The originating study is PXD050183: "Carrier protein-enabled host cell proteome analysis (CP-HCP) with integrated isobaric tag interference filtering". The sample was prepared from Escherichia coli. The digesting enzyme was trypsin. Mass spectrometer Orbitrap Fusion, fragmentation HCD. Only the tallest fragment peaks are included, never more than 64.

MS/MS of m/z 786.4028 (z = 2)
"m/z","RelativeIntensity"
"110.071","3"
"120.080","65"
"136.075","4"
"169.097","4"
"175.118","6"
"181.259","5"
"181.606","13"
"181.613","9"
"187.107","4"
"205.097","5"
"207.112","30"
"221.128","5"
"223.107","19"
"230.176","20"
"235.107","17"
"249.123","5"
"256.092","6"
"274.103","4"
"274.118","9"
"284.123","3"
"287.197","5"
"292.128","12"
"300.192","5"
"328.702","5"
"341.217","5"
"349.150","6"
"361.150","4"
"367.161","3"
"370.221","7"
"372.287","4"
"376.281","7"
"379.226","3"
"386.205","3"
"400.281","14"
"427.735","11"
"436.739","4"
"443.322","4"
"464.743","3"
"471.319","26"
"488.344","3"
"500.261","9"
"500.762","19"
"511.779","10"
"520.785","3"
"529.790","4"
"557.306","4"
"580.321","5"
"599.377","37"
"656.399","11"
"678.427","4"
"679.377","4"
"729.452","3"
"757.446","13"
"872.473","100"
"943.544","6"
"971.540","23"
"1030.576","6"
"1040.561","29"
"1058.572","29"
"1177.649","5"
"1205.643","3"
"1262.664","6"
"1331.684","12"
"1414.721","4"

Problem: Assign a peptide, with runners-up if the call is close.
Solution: [+229.1629]-GLAQGTDVSFGSFG (prob. 99%)

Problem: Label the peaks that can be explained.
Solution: 223.107 (y2), 367.161 (y4), 287.197 (b1), 400.281 (b2), 471.319 (b3), 599.377 (b4), 656.399 (b5), 757.446 (b6), 872.473 (b7), 971.540 (b8), 1058.572 (b9), 1205.643 (b10), 1262.664 (b11), 205.097 (y2-18), 292.128 (y3-18), 349.150 (y4-18), 1040.561 (b9-18), 1331.684 (b12-18), 372.287 (a2), 443.322 (a3), 729.452 (a6), 943.544 (a8), 1030.576 (a9), 1177.649 (a10), 169.097 (internal VS-18), 187.107 (internal VS), 207.112 (internal SF-28), 235.107 (internal SF), 256.092 (internal GTD-18), 274.103 (internal GTD), 120.080 (imm. F)

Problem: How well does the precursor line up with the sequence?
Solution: With a calculated m/z of 786.3988, the error comes to +5.1 ppm.

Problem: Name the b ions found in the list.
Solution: b1, b2, b3, b4, b5, b6, b7, b8, b9, b10 and b11.

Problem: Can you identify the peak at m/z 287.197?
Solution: Assignment for m/z 287.197: b1, i.e. the first residue (G), charge 1+.